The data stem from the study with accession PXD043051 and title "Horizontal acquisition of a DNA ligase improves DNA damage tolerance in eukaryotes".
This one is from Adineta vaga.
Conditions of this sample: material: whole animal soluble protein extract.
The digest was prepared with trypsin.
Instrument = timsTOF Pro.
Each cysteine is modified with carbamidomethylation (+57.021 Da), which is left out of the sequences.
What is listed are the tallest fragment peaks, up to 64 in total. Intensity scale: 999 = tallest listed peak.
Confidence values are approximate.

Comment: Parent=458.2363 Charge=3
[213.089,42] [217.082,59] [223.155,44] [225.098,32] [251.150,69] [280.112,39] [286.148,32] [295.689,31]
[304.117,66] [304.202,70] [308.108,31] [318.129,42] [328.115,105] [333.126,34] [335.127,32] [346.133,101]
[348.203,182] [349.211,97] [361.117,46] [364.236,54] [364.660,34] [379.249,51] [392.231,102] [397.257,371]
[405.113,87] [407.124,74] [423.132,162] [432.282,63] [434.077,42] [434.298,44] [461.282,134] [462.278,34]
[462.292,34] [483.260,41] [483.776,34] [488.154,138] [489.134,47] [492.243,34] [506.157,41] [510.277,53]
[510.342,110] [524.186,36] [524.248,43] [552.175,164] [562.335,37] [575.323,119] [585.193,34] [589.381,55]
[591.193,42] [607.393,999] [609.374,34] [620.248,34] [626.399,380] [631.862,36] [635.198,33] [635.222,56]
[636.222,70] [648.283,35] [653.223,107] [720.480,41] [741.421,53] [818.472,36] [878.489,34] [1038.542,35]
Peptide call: FCDETLPIHLK (99%)
Modified residues: only the fixed ones; Mass error: +1.0 ppm; Bond coverage: 7 of 10; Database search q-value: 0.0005; Neutral mass: 1371.687 Da; Stretches of unproven order: F1-C2, H9-K11
Fragment annotation:
m/z 223.155: internal IH-CO
m/z 251.150: internal IH
m/z 280.112: a2
m/z 295.689: y5-NH3^2+
m/z 304.202: y5^2+
m/z 308.108: b2
m/z 348.203: internal PIH
m/z 364.236: internal IHL
m/z 379.249: y3-H2O
m/z 397.257: y3
m/z 423.132: b3
m/z 506.157: internal CDET
m/z 510.342: y4
m/z 524.186: a4
m/z 552.175: b4
m/z 607.393: y5
m/z 635.222: b5-H2O
m/z 653.223: b5
m/z 720.480: y6